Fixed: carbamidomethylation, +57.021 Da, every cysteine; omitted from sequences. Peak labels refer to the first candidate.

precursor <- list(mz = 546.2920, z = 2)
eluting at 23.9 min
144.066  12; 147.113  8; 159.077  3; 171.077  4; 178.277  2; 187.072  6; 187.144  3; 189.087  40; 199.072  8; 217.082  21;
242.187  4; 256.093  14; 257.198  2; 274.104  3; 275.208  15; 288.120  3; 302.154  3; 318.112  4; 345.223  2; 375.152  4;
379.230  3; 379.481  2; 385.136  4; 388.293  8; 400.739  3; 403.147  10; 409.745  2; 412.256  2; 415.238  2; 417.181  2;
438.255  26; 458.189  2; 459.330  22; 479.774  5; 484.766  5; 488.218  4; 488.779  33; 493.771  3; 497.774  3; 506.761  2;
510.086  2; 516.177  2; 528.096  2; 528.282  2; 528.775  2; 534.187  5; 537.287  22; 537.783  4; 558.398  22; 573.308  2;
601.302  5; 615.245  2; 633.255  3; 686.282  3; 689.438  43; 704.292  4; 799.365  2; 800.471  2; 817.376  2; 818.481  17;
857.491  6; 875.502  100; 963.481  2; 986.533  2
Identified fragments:
147.113	y1
275.208	y2
388.293	y3
459.330	y4
558.398	y5
689.438	y6
345.223	y6^2
818.481	y7
409.745	y7^2
875.502	y8
438.255	y8^2
488.779	y9^2
217.082	b2
274.104	b3
403.147	b4
534.187	b5
633.255	b6
704.292	b7
817.376	b8
257.198	y2-H2O
800.471	y7-H2O
400.739	y7-H2O^2
857.491	y8-H2O
479.774	y9-H2O^2
199.072	b2-H2O
256.093	b3-H2O
385.136	b4-H2O
516.177	b5-H2O
615.245	b6-H2O
686.282	b7-H2O
799.365	b8-H2O
189.087	a2
375.152	a4
537.287	precursor-H2O^2
537.783	precursor-NH3^2
159.077	int. TG
187.072	int. GE
242.187	int. LK
288.120	int. TGE
302.154	int. MVA
318.112	int. GEM
415.238	int. MVAL
417.181	int. GEMV
Putative peptide: DTGEMVALKK
Estimated confidence: 0.99
Modified residues: none
Elemental formula: C46H82N12O16S
Calculated mass: 1090.5692 Da
Mass error: +0.2 ppm
Intensity explained: 88%
Backbone bonds with an ion: 9 of 9
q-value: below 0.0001
Neutral mass: 1090.569 Da
Residues the ladder does not order: none

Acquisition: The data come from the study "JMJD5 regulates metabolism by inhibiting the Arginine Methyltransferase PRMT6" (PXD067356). The study covers Homo sapiens and Mus musculus. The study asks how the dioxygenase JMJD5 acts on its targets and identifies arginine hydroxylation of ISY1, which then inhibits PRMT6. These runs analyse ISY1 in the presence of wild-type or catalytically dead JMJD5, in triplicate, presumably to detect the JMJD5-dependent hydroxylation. PAC digest on HILIC beads (KingFisher) with trypsin; nanoLC on 25 cm Aurora C18 column, 70 min gradient; Orbitrap Fusion Lumos, DIA mode (45 windows). Conditions of this sample: genotype: JMJD5 catalytically dead mutant. The digestion used trypsin. Mass spectrometer: Orbitrap Fusion Lumos. Fragmentation method: HCD.